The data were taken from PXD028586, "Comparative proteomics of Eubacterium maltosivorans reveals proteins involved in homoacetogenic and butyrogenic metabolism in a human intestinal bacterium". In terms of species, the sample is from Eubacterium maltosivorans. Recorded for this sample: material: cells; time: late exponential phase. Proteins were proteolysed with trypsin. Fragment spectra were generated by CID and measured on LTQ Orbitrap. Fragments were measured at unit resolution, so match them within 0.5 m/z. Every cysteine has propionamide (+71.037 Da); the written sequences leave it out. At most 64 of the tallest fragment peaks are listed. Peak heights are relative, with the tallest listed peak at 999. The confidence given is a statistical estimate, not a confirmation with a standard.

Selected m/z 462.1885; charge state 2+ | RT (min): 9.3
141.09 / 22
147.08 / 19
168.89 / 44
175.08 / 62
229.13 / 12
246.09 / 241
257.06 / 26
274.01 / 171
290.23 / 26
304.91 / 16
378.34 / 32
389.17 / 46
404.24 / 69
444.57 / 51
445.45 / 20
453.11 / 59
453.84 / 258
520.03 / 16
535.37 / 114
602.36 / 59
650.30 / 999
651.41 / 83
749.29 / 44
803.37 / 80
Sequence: CVDMNDR
Match confidence: 0.99
Not ruled out: nothing close
Modified residues: only the fixed ones
Explained intensity: 73%
Cleavages seen: 5 of 6
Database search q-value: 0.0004
Protein match: Formate--tetrahydrofolate ligase (fhs, A0A4P9C900)
Protein positions: 167-173
Observed mass: 922.362 Da
Ions assigned:
- y5, 650.30
- a2, 246.09
- b2, 274.01
- y4, 535.37
- y5 13C, 651.41
- y3, 404.24
- y1, 175.08
- p-H2O²⁺, 453.11
- b3, 389.17
- y2, 290.23
- a1, 147.08